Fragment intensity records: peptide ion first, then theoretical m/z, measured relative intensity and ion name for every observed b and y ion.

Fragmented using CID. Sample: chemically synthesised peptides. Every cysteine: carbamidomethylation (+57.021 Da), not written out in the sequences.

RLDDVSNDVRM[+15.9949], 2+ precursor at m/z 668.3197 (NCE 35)
915.417[100] b8
421.223[59] y3
500.246[36] b4
836.393[19] y7
458.212[17] b8 2+
385.219[12] b3
585.797[9] b10 2+
650.293[9] y5
951.420[9] y8
1014.485[3] b9
599.315[2] b5

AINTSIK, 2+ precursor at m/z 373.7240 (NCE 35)
562.320[100] y5
185.128[27] b2
448.277[6] y4
299.171[3] b3
147.113[2] y1
338.205[2] y6 2+
347.229[2] y3
675.404[1] y6

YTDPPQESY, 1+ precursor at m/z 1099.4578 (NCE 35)
720.320[100] y6
831.352[35] b7
918.384[30] b8
835.347[15] y7
702.309[10] b6
623.267[8] y5

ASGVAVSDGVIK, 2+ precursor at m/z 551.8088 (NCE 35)
788.451[100] y8
618.346[57] y6
717.414[48] y7
315.166[30] b4
485.272[29] b6
386.203[24] b5
531.314[12] y5
472.774[10] y10 2+
944.541[10] y10
843.421[9] b10
956.505[9] b11
260.197[8] y2
416.287[7] y4
516.290[5] y11 2+
572.304[5] b7
687.331[4] b8
216.098[3] b3
359.265[3] y3
887.520[3] y9
444.263[2] y9 2+
394.729[1] y8 2+
744.352[1] b9

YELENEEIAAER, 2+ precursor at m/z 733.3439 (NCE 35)
1173.575[100] y10
931.448[83] y8
446.236[79] y4
1060.491[59] y9
688.362[55] y6
587.291[49] y10 2+
293.113[40] b2
559.320[40] y5
375.199[33] y3
817.405[30] y7
1020.452[26] b8
535.240[19] b4
1091.489[19] b9
406.197[14] b3
304.162[13] y2
1162.526[13] b10
907.368[11] b7
778.325[10] b6
649.283[9] b5
1291.569[9] b11
651.812[3] y11 2+
1302.617[2] y11

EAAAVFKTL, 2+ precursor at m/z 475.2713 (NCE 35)
508.313[100] y4
607.381[44] y5
361.245[23] y3
442.230[14] b5
233.150[13] y2
678.419[13] y6
818.441[10] b8
749.456[9] y7
254.660[8] y4 2+
343.161[8] b4
409.724[8] b8 2+
717.393[8] b7
589.298[7] b6
375.231[6] y7 2+
272.124[5] b3
201.087[4] b2
410.750[4] y8 2+